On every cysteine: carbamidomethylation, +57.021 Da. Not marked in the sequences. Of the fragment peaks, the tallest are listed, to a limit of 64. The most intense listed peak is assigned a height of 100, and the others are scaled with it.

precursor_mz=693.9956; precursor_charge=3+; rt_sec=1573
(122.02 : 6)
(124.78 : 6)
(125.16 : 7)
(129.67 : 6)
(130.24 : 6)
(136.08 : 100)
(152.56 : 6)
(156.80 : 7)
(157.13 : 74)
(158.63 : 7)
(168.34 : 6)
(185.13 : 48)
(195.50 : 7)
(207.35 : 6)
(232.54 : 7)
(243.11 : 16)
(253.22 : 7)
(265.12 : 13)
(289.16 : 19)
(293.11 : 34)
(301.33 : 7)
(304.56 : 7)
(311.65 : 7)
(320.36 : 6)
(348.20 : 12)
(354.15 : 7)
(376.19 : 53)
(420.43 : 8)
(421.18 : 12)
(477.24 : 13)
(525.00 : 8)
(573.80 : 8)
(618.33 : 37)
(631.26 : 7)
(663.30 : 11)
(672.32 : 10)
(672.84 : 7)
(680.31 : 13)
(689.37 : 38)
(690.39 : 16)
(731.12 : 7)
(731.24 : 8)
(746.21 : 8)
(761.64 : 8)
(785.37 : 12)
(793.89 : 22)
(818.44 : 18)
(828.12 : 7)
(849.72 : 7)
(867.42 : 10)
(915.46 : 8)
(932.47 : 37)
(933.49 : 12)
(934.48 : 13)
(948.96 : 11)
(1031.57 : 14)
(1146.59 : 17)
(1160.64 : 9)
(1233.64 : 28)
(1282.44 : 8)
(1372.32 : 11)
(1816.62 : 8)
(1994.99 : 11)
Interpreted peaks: 136.08 (immonium Y); 157.13 (a2); 185.13 (b2); 243.11 (int. QN); 265.12 (int. YE-CO); 289.16 (y3); 293.11 (int. YE); 348.20 (b3); 376.19 (y4); 421.18 (int. YEQ); 477.24 (b4); 573.80 (y10^2+); 618.33 (y5); 672.32 (y6-NH3); 672.84 (y12-NH3^2+); 689.37 (y6); 793.89 (y14-NH3^2+); 818.44 (y7); 915.46 (y8-NH3); 932.47 (y8); 1031.57 (y9); 1146.59 (y10)
Shortlist: {"ALYEQNQSDVNEAK(gg)SGGR": "99%"}
Modified residues: a diglycine remnant of ubiquitin on K14; Chemical formula: C84H134N28O34; Theoretical neutral mass: 2078.9617 Da; Matched intensity: 63%; Bonds covered: 11 of 17; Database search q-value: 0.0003; Measured neutral mass: 2078.965 Da; Order not fixed by the main ion series: A1-L2, Q5-S8, G16-R18

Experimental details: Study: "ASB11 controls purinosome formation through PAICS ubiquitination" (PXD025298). Origin (species): Homo sapiens. Recorded for this sample: material: kidney cells; treatment: proteasome inhibitor MG132; dose: 1 mM; time: 16 hours; medium: SILAC DMEM with 10% dialyzed fetal bovine serum; extract: K-ε-GG ubiquitin remnant peptide enrichment; method: SILAC (heavy Arg10/Lys6 vs light), Orbitrap Elite; silac mix: ASB11 overexpression (heavy) vs empty vector (light). Cleaved with trypsin. The method of fragmentation was HCD.